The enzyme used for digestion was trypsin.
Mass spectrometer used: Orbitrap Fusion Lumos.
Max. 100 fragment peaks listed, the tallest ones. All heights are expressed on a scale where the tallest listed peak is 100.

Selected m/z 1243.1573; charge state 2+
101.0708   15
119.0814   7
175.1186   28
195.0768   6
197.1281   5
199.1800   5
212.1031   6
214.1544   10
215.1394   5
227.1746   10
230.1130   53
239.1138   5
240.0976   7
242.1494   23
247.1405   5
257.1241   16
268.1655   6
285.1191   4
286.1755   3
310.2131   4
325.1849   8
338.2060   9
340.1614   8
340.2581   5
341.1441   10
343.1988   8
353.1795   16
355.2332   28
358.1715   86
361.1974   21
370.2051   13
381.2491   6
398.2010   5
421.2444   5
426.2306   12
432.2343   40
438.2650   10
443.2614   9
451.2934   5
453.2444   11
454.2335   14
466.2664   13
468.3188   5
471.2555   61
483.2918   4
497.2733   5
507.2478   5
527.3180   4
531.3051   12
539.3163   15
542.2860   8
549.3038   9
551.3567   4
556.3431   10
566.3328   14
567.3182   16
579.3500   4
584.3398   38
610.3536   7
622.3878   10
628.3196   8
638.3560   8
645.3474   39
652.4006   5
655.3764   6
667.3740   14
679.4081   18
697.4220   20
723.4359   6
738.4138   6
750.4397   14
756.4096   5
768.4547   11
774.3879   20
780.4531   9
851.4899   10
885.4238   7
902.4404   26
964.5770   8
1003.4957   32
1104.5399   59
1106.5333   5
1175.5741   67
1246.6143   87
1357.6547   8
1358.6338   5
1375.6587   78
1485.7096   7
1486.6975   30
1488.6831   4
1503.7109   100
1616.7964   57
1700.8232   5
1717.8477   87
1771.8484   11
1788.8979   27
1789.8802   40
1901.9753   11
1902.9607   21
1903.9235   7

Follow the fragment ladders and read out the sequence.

At charge 2+, a precursor m/z of 1243.1573 gives a neutral mass of 2484.300 Da.

y series from the C-terminal end, starting value H2O + H+ (19.018):
y1 175.1186: +156.1008 = R
y2 361.1974: +186.0788 = W
y3 432.2343: +71.0369 = A
y4 531.3051: +99.0708 = V
y5 645.3474: +114.0423 = N
y6 774.3879: +129.0405 = E
y7 902.4404: +128.0525 = Q
y8 1003.4957: +101.0553 = T
y9 1104.5399: +101.0442 = T
y10 1175.5741: +71.0342 = A
y11 1246.6143: +71.0402 = A
y12 1375.6587: +129.0444 = E
y13 1503.7109: +128.0522 = Q
y14 1616.7964: +113.0855 = L/I
y15 1717.8477: +101.0513 = T
y16 1788.8979: +71.0502 = A
y17 1901.9753: +113.0774 = L/I
From the final y ion to the whole peptide (MH+): 583.33 = a stretch of undetermined residues

b series, read from the N-terminus, beginning at a proton (1.007):
b2 230.1130: +229.1057 = a gap that may be Q + T (this step gives no order)
b3 358.1715: +128.0585 = Q
b4 471.2555: +113.0840 = L/I
b5 584.3398: +113.0843 = L/I
b6 697.4220: +113.0822 = L/I
b7 768.4547: +71.0327 = A

So far the sequence reads <gap 229.1057>QLLLATLQEAATTQENVAWR, with masses in place of the unread parts. I and L are not distinguished.

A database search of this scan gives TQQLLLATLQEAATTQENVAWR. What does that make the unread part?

TQ weighs 229.106, for the gap of 229.1057.
Whole peptide: calculated 2484.297 Da, measured 2484.300.

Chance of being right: 0.99
Ion assignments:
1503.7109 → y13
1246.6143 → y11
1717.8477 → y15
358.1715 → b3
1375.6587 → y12
1175.5741 → y10
471.2555 → b4
1104.5399 → y9
1616.7964 → y14
230.1130 → b2
432.2343 → y3
645.3474 → y5
584.3398 → b5
1003.4957 → y8
1486.6975 → y13-NH3
355.2332 → internal-QLL
175.1186 → y1
1788.8979 → y16
902.4404 → y7
242.1494 → internal-QL
361.1974 → y2
697.4220 → b6
774.3879 → y6
679.4081 → b6-H2O
257.1241 → internal-QQ
567.3182 → b5-NH3
101.0708 → immonium Q
454.2335 → b4-NH3
566.3328 → b5-H2O
370.2051 → internal-QQL
531.3051 → y4
768.4547 → b7
453.2444 → b4-H2O
1901.9753 → y17
1771.8484 → y16-NH3
851.4899 → b8-H2O
214.1544 → internal-QL-CO
341.1441 → b3-NH3
227.1746 → internal-LL
556.3431 → a5
443.2614 → a4
628.3196 → y5-NH3
340.1614 → b3-H2O
343.1988 → internal-TLQ
964.5770 → b9-H2O
1357.6547 → y12-H2O
325.1849 → internal-TLQ-H2O
1485.7096 → y13-H2O
885.4238 → y7-NH3
212.1031 → b2-H2O
268.1655 → internal-LAT-H2O
197.1281 → internal-TL-H2O
199.1800 → internal-LL-CO
468.3188 → internal-QLLL
1358.6338 → y12-NH3
215.1394 → internal-TL
340.2581 → internal-LLL
1700.8232 → y15-NH3
483.2918 → internal-QQLL
286.1755 → internal-LAT